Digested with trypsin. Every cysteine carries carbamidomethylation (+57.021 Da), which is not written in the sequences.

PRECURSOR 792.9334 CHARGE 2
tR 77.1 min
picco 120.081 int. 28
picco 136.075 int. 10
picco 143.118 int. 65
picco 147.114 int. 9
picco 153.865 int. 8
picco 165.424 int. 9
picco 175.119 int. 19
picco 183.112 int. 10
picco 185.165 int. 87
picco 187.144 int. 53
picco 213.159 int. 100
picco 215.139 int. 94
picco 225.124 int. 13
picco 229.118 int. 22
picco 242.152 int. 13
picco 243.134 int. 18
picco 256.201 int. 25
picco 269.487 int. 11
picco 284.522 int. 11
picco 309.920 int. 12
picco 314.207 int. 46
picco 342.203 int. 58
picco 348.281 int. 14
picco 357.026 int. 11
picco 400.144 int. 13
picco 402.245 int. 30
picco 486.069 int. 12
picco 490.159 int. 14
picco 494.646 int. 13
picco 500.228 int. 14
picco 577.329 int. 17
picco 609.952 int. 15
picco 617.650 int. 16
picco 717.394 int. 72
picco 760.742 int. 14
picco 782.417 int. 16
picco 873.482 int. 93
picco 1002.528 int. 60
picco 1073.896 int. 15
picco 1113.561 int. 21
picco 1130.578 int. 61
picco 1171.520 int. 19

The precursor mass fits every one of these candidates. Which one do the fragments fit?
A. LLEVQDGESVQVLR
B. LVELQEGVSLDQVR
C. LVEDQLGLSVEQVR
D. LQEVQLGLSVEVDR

Selected: B, LVELQEGVSLDQVR.

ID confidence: high, 99%
Labelled peaks: 175.119 y1; 185.165 a2; 213.159 b2; 215.139 int. EL-28; 225.124 int. EL-18; 229.118 int. VE; 242.152 int. LQ; 243.134 int. EL; 314.207 a3; 342.203 b3; 402.245 y3; 717.394 y6; 873.482 y8; 1002.528 y9; 1113.561 y10-17; 1130.578 y10